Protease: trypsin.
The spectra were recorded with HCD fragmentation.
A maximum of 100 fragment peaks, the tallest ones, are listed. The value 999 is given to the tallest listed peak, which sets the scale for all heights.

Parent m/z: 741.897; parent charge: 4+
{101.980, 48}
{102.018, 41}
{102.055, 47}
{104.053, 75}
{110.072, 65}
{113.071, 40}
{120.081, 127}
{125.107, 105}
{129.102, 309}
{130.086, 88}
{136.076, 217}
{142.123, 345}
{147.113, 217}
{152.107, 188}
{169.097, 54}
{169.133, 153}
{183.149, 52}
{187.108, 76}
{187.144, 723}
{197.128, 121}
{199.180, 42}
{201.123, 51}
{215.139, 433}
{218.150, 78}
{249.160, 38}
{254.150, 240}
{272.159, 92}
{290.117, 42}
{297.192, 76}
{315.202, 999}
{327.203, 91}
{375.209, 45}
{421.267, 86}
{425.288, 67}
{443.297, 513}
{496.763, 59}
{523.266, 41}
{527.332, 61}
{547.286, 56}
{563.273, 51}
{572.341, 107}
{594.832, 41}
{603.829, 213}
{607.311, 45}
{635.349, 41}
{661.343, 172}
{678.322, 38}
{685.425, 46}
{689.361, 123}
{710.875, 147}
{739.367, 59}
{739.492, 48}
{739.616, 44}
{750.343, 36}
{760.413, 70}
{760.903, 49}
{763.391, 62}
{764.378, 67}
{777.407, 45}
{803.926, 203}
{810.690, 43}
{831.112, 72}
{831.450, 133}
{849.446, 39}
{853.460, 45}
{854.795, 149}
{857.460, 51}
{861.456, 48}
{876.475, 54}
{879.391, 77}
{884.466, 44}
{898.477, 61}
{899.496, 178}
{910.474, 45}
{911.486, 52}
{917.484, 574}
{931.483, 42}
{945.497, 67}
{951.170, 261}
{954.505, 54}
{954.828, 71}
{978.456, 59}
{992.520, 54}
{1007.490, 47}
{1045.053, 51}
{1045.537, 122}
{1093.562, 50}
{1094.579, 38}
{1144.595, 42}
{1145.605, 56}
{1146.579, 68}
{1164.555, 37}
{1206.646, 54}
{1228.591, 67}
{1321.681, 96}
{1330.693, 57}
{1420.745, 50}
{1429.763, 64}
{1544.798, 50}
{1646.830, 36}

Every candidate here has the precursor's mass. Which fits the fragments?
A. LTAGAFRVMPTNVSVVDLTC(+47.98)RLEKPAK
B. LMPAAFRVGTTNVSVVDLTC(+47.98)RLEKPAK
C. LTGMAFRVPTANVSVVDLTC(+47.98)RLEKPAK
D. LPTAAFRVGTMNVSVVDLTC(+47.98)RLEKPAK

LTGMAFRVPTANVSVVDLTC(+47.98)RLEKPAK, candidate C. Matched b and y ions by option: 26 for A, 24 for B, 33 for C and 25 for D.

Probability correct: 0.90
Ions assigned: 147.11 is y1; 218.15 is y2; 315.20 is y3; 443.30 is y4; 572.34 is y5; 685.43 is y6; 421.27 is y7++; 992.52 is y8; 496.76 is y8++; 1093.56 is y9; 547.29 is y9++; 1206.65 is y10; 603.83 is y10++; 1321.68 is y11; 661.34 is y11++; 1420.75 is y12; 710.88 is y12++; 760.41 is y13++; 803.93 is y14++; 853.46 is y15++; 910.47 is y16++; 1045.05 is y19++; 1094.58 is y20++; 831.11 is y22+++; 854.80 is y23+++; 898.48 is y24+++; 917.48 is y25+++; 951.17 is y26+++; 215.14 is b2; 272.16 is b3; 777.41 is b7; 876.48 is b8; 1145.61 is b11; 129.10 is y1-H2O; 130.09 is y1-NH3; 201.12 is y2-NH3; 297.19 is y3-H2O; 425.29 is y4-H2O; 197.13 is b2-H2O; 254.15 is b3-H2O; 187.14 is a2; 169.10 is internal-PA; 187.11 is internal-VS; 290.12 is internal-TGM; 527.33 is internal-RLEK; 102.06 is imm E; 104.05 is imm M; 120.08 is imm F; 831.45 is y22+++ 13C